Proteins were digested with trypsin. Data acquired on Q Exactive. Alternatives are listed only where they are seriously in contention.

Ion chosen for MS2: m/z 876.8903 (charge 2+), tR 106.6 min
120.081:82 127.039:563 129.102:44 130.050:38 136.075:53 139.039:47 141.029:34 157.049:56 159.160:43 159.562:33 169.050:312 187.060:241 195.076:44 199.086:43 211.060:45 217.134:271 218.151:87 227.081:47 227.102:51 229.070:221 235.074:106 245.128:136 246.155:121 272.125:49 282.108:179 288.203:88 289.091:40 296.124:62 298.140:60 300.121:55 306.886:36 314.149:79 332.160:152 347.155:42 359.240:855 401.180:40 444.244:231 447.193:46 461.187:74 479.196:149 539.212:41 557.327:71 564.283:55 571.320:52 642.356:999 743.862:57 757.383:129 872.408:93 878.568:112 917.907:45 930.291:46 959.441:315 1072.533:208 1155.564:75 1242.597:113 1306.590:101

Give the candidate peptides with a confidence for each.
DSPFSM[Oxidation]ISDDPADIRA - secure

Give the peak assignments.
120.081  immonium F
217.134  internal-PF-CO
235.074  internal-SM[Oxidation]
245.128  internal-PF
246.155  y2
272.125  a3
282.108  b3-H2O
300.121  b3
314.149  internal-SPF-H2O
332.160  internal-SPF
359.240  y3
447.193  b4
479.196  internal-PFSM[Oxidation]
642.356  y6
757.383  y7
872.408  y8
959.441  y9
1072.533  y10
1155.564  y11-CH4SO
1242.597  y12-CH4SO
1306.590  y12

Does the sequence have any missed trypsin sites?
1, C-terminal to R15.

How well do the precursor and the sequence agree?
Expected m/z 876.8909; deviation -0.7 ppm.

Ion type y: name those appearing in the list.
y2, y3, y6, y7, y8, y9, y10 and y12.